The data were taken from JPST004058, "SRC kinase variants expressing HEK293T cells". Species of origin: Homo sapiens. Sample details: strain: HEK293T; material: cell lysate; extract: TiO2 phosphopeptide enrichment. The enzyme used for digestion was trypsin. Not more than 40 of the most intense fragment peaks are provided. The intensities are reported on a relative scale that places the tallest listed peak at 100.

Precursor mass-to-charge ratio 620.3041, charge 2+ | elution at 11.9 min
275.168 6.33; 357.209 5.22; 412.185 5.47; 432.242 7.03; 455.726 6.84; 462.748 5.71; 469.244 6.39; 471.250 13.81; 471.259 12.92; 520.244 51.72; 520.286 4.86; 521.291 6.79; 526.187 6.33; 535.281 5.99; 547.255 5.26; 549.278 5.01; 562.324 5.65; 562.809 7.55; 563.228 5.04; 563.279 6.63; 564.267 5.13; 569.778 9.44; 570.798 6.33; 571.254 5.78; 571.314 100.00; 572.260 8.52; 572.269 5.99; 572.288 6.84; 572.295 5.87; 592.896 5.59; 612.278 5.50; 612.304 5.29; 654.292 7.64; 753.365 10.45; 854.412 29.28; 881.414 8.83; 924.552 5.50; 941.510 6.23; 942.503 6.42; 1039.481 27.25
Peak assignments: {"y4": 526.187, "y5": 654.292, "y6": 753.365, "y7": 854.412, "y9": 1039.481, "y9²⁺": 520.244, "y10²⁺": 569.778, "b8": 881.414, "b10²⁺": 547.255, "y9-H3PO4": 941.510, "y9-H3PO4²⁺": 471.259, "b5-H2O": 469.244, "precursor-H3PO4²⁺": 571.314}
Best candidate: TVGQTVKS[Phospho]PDK 0.98
Molecular formula: C49H87N14O21P
Share of listed intensity explained: 62%
From protein: KATNB1-like protein 1 (KATNBL1, Q9H079)
Position in protein: 54-64
Species: Homo sapiens
Observed mass: 1238.594 Da
Residues the ladder does not order: G3-Q4, P9-D10